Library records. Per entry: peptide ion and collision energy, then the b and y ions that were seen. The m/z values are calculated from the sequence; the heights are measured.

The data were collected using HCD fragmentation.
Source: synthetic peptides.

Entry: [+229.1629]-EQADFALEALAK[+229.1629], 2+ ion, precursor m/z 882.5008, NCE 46
359.213	77 <b1>
376.276	33 <y1>
447.313	26 <y2>
487.271	47 <b2>
558.308	15 <b3>
560.397	8 <y3>
631.434	9 <y4>
673.335	100 <b4>
760.477	3 <y5>
820.404	30 <b5>
891.441	26 <b6>
1004.525	8 <b7>
1133.568	7 <b8>
1204.605	2 <b9>

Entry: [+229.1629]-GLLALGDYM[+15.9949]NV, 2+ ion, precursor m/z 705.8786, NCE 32
118.086	1 <y1>
232.129	17 <y2>
287.192	2 <b1>
379.165	12 <y3>
400.276	8 <b2>
513.360	26 <b3>
584.397	59 <b4>
697.481	49 <b5>
754.502	16 <b6>
869.529	100 <b7>
1032.593	36 <b8>
1179.628	12 <b9>

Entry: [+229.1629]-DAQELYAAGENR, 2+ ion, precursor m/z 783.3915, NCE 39
175.119	53 <y1>
289.162	69 <y2>
345.197	80 <b1>
416.234	40 <b2>
475.226	15 <y4>
544.293	39 <b3>
546.263	15 <y5>
617.300	18 <y6>
673.335	100 <b4>
780.363	21 <y7>
786.419	66 <b5>
893.448	25 <y8>
949.483	33 <b6>
1020.520	22 <b7>
1022.490	17 <y9>
1091.557	6 <b8>
1148.578	7 <b9>
1150.549	11 <y10>
1221.586	38 <y11>
1277.621	5 <b10>

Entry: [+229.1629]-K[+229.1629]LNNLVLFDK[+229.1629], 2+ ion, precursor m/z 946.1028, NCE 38
376.276	100 <y1>
491.303	18 <y2>
521.345	15 <b5(2+)>
570.879	15 <b6(2+)>
587.428	45 <b1>
627.421	6 <b7(2+)>
638.371	25 <y3>
700.512	12 <b2>
751.455	27 <y4>
758.469	4 <b9(2+)>
814.555	13 <b3>
850.524	11 <y5>
928.598	27 <b4>
963.608	5 <y6>
1041.682	24 <b5>
1077.651	3 <y7>
1140.750	24 <b6>
1191.693	5 <y8>
1253.835	13 <b7>
1304.778	6 <y9>
1400.903	5 <b8>
1515.930	16 <b9>

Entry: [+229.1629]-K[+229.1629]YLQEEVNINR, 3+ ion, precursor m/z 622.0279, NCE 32
175.119	30 <y1>
289.162	3 <y2>
294.218	13 <b1(2+)>
375.749	21 <b2(2+)>
402.246	4 <y3>
432.291	41 <b3(2+)>
496.321	34 <b4(2+)>
516.289	12 <y4>
560.842	36 <b5(2+)>
587.428	5 <b1>
615.357	28 <y5>
625.363	95 <b6(2+)>
674.897	50 <b7(2+)>
731.919	100 <b8(2+)>
744.400	23 <y6>
750.491	4 <b2>
788.461	17 <b9(2+)>
845.482	33 <b10(2+)>
863.576	3 <b3>
873.442	29 <y7>
991.634	3 <b4>
1001.501	30 <y8>
1114.585	11 <y9>
1249.719	3 <b6>
1277.648	14 <y10>
1462.831	2 <b8>

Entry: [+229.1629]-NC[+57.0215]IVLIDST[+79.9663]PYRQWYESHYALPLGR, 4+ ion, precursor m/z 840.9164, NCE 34
175.119	8 <y1>
442.277	58 <y4>
463.764	27 <y8(2+)>
504.244	15 <b2>
507.280	27 <y9(2+)>
555.361	22 <y5>
617.328	32 <b3>
626.398	100 <y6>
679.343	45 <y16(3+)>
716.396	45 <b4>
768.691	10 <y18(3+)>
789.462	96 <y7>
810.402	12 <y13(2+)>
829.480	40 <b5>
858.068	7 <b18(3+)>
912.422	9 <b19(3+)>
926.521	15 <y8>
935.460	7 <b13(2+)>
936.101	12 <b20(3+)>
942.564	14 <b6>
1013.553	12 <y9>
1018.510	14 <y16(2+)>
1028.500	11 <b14(2+)>
1057.591	33 <b7>
1110.031	9 <b15(2+)>
1152.534	10 <y18(2+)>
1174.553	14 <b16(2+)>
1210.047	15 <y19(2+)>
1218.069	20 <b17(2+)>

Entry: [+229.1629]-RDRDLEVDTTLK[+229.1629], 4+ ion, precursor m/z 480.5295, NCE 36
245.184	3 <y2(2+)>
258.147	3 <b4(3+)>
329.203	3 <b3(2+)>
338.856	12 <b6(3+)>
371.879	3 <b7(3+)>
376.276	100 <y1>
386.271	2 <b1>
386.717	9 <b4(2+)>
410.221	37 <b8(3+)>
443.259	1 <b5(2+)>
443.904	4 <b9(3+)>
489.360	58 <y2>
501.298	4 <b2>
507.780	15 <b6(2+)>
557.314	6 <b7(2+)>
590.407	11 <y3>
614.828	46 <b8(2+)>
665.352	7 <b9(2+)>
691.455	3 <y4>
715.875	3 <b10(2+)>

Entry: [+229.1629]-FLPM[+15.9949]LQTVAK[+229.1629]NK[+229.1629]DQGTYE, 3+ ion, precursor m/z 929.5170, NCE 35
311.124	4 <y2>
377.239	100 <b1>
490.323	91 <b2>
587.375	2 <b3>
597.251	3 <y5>
734.411	5 <b4>
802.486	3 <b10(2+)>
806.441	6 <y10(2+)>
847.495	3 <b5>
855.975	6 <y11(2+)>
859.507	6 <b11(2+)>
906.499	5 <y12(2+)>
970.528	3 <y13(2+)>
975.553	1 <b6>
1027.070	4 <y14(2+)>
1069.536	3 <y7>
1149.114	3 <y16(2+)>
1183.579	5 <y8>